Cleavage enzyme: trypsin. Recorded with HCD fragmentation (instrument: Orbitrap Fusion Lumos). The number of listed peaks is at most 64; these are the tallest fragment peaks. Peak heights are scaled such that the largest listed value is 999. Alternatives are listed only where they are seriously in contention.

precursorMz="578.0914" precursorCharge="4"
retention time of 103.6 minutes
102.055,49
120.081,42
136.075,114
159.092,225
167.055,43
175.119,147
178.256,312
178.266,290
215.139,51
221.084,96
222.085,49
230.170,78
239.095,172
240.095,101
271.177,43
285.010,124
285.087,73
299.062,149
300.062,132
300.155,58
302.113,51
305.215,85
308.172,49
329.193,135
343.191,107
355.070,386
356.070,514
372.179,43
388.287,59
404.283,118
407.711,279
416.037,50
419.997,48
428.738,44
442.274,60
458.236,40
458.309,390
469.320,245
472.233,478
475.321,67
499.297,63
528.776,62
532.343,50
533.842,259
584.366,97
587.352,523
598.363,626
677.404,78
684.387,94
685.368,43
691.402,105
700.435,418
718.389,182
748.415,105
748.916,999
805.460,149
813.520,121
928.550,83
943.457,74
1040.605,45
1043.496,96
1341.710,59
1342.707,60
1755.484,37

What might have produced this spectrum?
(+304.21)-VTK(+304.21)EEWDIIEGLIR - 99%

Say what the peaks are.
ion	m/z
y1	175.119
y4	458.309
y5	587.352
y6	700.435
y7	813.520
y8	928.550
b1	404.283
b3++	469.320
b4++	533.842
b5++	598.363
b6++	691.402
b7++	748.916
b8++	805.460
y2-NH3	271.177
internal-IEG	300.155
internal-WD	302.113
immonium E	102.055
immonium W	159.092
intact tag	305.215

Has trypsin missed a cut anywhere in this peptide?
1, namely after K3.

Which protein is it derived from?
2,4-dienoyl-CoA reductase [(3E)-enoyl-CoA-producing], mitochondrial (Decr1, Q9CQ62), residues 317 to 330.

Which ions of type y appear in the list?
y1, y4, y5, y6, y7 and y8.